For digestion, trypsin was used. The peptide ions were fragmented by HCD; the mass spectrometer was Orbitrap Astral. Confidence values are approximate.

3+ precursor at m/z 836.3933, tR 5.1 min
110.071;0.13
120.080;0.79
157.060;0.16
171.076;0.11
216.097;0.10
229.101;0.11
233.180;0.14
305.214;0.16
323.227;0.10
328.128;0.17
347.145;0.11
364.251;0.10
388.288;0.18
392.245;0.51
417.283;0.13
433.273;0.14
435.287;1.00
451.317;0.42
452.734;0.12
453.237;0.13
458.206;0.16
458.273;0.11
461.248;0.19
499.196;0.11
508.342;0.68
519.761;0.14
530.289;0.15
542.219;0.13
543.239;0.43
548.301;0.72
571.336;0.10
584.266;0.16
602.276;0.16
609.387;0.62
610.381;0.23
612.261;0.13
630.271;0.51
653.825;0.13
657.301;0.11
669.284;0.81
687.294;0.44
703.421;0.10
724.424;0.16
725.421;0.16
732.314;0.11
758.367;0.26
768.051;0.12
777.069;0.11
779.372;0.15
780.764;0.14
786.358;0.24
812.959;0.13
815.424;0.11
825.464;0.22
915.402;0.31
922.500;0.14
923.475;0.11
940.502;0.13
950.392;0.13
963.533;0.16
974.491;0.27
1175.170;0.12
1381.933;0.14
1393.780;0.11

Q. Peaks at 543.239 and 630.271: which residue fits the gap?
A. gap=87.032; residue=serine (S); residue mass=87.032

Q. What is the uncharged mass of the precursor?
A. 2506.158 Da, calculated as (m/z − 1.00728) × 3.

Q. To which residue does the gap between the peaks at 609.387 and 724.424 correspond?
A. The spacing of 115.037 matches aspartate (D), whose residue mass is 115.027.

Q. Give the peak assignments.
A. y1 +K[TMTpro] at 451.317; y2 +G at 508.342; y3 +T at 609.387; y4 +D at 724.424; y5 +T at 825.464; b1 +[TMTpro]-S at 392.245; b2 +C[Trioxidation] at 543.239; b3 +S at 630.271; b4 +G at 687.294; b5 +V at 786.358; b6 +E at 915.402; y6-H2O²⁺ at 461.248; b3-H2O at 612.261; b4-H2O at 669.284; a1 at 364.251; a3 at 602.276; a5 at 758.367; int NT at 216.097; F immonium at 120.080; whole tag at 305.214

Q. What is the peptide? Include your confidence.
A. [TMTpro]-SC[Trioxidation]SGVEFSTSGSSNTDTGK[TMTpro]
Estimated confidence: 0.90
Alternative assignments: none in contention

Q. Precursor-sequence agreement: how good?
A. The theoretical m/z is 836.3948, which gives an error of -1.8 ppm.

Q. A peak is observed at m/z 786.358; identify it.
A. The ion at m/z 786.358 is b5, corresponding to the first 5 residues (SCSGV), charge 1+.

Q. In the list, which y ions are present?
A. y1, y2, y3, y4 and y5.

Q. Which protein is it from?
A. Non-selective voltage-gated ion channel VDAC2 (VDAC2, P45880), residues 46 to 64.